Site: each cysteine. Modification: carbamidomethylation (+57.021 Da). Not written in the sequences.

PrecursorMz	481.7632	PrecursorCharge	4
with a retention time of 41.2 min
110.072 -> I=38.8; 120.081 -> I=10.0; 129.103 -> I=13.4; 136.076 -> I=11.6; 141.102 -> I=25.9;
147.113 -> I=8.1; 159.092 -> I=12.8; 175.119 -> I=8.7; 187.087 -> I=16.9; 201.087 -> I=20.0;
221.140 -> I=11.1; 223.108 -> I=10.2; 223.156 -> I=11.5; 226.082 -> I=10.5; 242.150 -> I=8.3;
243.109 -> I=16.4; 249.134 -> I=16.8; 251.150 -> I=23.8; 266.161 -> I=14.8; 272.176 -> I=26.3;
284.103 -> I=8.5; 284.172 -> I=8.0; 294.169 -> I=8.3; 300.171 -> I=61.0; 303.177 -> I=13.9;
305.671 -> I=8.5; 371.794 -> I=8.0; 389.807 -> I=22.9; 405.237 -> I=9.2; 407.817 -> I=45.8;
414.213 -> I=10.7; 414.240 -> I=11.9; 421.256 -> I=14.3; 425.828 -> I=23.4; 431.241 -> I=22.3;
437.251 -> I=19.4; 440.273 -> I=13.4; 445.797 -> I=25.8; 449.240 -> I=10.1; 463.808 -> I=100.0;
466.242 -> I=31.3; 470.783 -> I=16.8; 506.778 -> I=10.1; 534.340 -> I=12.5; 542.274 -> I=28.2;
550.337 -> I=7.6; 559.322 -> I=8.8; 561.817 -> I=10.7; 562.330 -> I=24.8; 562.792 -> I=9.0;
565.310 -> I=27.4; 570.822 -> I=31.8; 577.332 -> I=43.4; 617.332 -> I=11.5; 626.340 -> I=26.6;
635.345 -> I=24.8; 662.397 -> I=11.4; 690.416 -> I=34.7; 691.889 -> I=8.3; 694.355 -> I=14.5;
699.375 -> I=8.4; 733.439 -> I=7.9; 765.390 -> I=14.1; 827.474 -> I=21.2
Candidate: LWNQLEAEIHLHRHK 0.99
Formula: C87H134N28O22 | Monoisotopic mass: 1923.0227 Da | Mass error: +0.5 ppm | Explained intensity: 39% | Bond coverage: 12 of 14 | Source protein: Golgi-associated PDZ and coiled-coil motif-containing protein (GOPC, Q9HD26) | Organism: Homo sapiens | Precursor neutral mass: 1923.024 Da | Residues whose order the peaks leave open: L1-W2, A7-E8
Ions assigned: 110.072 [H immonium] | 129.103 [y(1)-H2O] | 147.113 [y(1)] | 159.092 [W immonium] | 266.161 [y(2)-H2O] | 272.176 [a(2)] | 284.172 [y(2)] | 300.171 [b(2)] | 414.213 [b(3)] | 414.240 [y(6)++] | 440.273 [y(3)] | 470.783 [y(7)++] | 542.274 [b(4)] | 559.322 [y(4)-H2O] | 561.817 [y(9)-H2O++] | 570.822 [y(9)++] | 577.332 [y(4)] | 626.340 [y(10)-H2O++] | 635.345 [y(10)++] | 690.416 [y(5)] | 691.889 [y(11)++] | 827.474 [y(6)]

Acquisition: The sample under study is from Homo sapiens. Digestion: trypsin. The technique used to fragment the peptides was HCD.